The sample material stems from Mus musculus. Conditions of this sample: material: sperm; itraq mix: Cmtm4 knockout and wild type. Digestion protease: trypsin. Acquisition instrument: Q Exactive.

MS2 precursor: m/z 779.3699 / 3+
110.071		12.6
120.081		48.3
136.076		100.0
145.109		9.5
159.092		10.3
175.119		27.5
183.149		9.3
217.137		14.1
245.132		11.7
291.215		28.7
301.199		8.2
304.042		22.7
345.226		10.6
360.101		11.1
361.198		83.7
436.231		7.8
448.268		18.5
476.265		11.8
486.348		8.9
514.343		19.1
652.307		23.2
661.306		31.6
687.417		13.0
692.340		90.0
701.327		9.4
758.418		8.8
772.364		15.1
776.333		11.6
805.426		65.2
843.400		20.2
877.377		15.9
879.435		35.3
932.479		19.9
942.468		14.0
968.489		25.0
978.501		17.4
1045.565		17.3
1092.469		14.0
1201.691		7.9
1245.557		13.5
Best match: [+144.1021]-SIMTDLYYLSQTDGAGDWR (prob. 99%)
Modified residues: an iTRAQ 4-plex tag on the N-terminus | Elemental formula: C100[13C]3H154N25[15N]O34S | Precursor mass error: -1.4 ppm | Matched intensity: 58% | Bonds covered: 11 of 18 | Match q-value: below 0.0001 | Measured neutral mass: 2335.088 Da
What each peak is: 175.119 (y1), 361.198 (y2), 661.306 (y6), 776.333 (y7), 877.377 (y8), 1092.469 (y10), 345.226 (b2), 476.265 (b3), 692.340 (b5), 805.426 (b6), 968.489 (b7), 448.268 (a3), 217.137 (internal-IM-CO), 245.132 (internal-IM), 136.076 (imm. Y), 159.092 (imm. W), 145.109 (cleaved tag)